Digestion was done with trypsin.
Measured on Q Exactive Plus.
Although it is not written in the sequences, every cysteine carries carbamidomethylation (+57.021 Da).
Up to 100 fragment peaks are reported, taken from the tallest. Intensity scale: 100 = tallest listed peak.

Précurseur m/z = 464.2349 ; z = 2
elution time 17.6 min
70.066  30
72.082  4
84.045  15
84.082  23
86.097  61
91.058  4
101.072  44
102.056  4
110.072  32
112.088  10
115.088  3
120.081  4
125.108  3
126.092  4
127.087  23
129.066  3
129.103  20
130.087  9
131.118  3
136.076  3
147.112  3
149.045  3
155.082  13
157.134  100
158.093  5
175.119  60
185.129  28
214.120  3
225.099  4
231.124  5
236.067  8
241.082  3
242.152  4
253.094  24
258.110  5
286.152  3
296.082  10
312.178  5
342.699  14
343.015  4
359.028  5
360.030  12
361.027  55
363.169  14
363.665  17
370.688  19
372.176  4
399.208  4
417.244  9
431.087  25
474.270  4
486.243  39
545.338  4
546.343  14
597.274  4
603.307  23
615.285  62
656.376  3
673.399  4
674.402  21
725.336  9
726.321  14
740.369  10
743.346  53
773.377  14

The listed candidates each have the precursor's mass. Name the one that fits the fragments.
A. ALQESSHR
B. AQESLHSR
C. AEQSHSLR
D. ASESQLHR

The answer is ALQESSHR, option A. b and y ions with a match: 8 for A, 2 for B, 1 for C and 2 for D.

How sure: high, 99%
Identified fragments:
84.045 → immonium E-18
86.097 → immonium L/I
101.072 → immonium Q
102.056 → immonium E
110.072 → immonium H
112.088 → immonium R-17
157.134 → a2
158.093 → y1-17
175.119 → y1
185.129 → b2
225.099 → internal SH
242.152 → internal LQ
258.110 → internal QE
312.178 → y2
363.169 → y6-18^2+
363.665 → y6-17^2+
372.176 → y6^2+
399.208 → y3
486.243 → y4
597.274 → y5-18
615.285 → y5
725.336 → y6-18
726.321 → y6-17
743.346 → y6